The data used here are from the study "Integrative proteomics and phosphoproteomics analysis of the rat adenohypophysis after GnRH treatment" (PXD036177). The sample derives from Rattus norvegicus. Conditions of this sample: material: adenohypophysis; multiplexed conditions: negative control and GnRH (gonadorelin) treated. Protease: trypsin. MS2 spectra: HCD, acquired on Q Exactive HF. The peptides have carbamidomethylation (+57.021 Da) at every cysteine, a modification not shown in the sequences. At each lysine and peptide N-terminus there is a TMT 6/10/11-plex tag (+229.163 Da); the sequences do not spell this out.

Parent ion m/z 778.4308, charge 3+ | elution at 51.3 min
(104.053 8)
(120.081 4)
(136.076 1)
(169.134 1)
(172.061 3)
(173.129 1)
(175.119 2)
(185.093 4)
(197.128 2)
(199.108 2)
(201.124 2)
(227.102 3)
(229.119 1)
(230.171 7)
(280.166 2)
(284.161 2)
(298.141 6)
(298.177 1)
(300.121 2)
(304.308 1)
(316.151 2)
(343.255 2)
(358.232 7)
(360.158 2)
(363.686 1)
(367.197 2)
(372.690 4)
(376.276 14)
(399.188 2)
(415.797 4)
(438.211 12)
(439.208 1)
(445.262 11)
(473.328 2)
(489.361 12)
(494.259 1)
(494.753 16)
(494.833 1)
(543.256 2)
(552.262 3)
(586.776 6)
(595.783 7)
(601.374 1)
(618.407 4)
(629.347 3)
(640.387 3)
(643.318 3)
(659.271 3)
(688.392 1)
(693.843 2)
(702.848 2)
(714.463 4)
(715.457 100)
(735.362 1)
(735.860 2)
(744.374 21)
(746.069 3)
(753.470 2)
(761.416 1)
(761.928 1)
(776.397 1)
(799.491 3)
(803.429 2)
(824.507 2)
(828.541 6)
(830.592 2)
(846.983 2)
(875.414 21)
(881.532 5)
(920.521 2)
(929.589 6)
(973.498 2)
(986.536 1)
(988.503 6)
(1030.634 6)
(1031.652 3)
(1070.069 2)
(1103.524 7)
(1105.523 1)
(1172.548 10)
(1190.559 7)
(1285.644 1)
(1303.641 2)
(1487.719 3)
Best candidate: GSAPSDMLDSLTTIPELK (0.99)
PTMs: only the fixed ones
Molecular formula: C96[13C]8H175N21[15N]2O34S
Calculated mass: 2332.2602 Da
Precursor error: +4.5 ppm
Cleavages seen: 14 of 17
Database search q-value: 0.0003
Source protein: FERM domain containing kindlin 3 (Fermt3, B2GVB9)
Protein's organism: Rattus norvegicus
Observed mass: 2332.271 Da
Peak identities:
- imm M, 104.05
- internal SL-CO, 173.13
- internal PS, 185.09
- internal PE-CO, 199.11
- internal SL, 201.12
- internal PE, 227.10
- internal LD, 229.12
- tag ion, 230.17
- internal LDS-H2O, 298.14
- internal PSD, 300.12
- internal LDS, 316.15
- y4++, 358.23
- internal DML, 360.16
- y1, 376.28
- b3, 445.26
- y2, 489.36
- y3-NH3, 601.37
- y3, 618.41
- b5, 629.35
- internal PSDMLD, 659.27
- y4, 715.46
- b6, 744.37
- y5, 828.54
- b7, 875.41
- y6, 929.59
- b8, 988.50
- y7, 1030.63
- b9, 1103.52
- b10-H2O, 1172.55
- b10, 1190.56
- b11-H2O, 1285.64
- b11, 1303.64
- b13-H2O, 1487.72